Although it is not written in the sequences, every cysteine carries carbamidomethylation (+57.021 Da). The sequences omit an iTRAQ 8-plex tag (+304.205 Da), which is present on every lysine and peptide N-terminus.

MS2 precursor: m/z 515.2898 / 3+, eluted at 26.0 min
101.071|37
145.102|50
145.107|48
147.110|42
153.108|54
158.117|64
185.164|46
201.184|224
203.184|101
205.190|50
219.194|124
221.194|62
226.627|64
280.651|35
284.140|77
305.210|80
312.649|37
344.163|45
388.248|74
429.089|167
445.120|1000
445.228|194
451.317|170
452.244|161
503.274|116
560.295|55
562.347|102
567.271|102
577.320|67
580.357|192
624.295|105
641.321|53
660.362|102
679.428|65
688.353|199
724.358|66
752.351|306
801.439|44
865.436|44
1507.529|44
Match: M[Oxidation]DGQLVEK (prob. 0.99)
Calculated monoisotopic mass: 1542.8537 Da
Error: -4.0 ppm
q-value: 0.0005
Residues whose order the peaks leave open: none
Labelled peaks:
451.317  y1 +K
580.357  y2 +E
679.428  y3 +V
452.244  b1 +M[Oxidation]
567.271  b2 +D
624.295  b3 +G
752.351  b4 +Q
865.436  b5 +L
562.347  y2-H2O
388.248  y4-NH3²⁺
503.274  b2-CH4SO
560.295  b3-CH4SO
688.353  b4-CH4SO
801.439  b5-CH4SO
724.358  a4
101.071  imm. Q
305.210  intact tag

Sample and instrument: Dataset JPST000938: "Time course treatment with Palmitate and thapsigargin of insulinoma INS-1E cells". Organism of origin: Rattus rattus. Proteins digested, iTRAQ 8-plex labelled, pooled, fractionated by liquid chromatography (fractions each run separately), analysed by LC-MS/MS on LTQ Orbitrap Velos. Sample details: material: INS-1E insulinoma cells; strain: INS-1E. Proteins were proteolysed with trypsin. The peptide ions were fragmented by HCD; the mass spectrometer was LTQ Orbitrap Velos.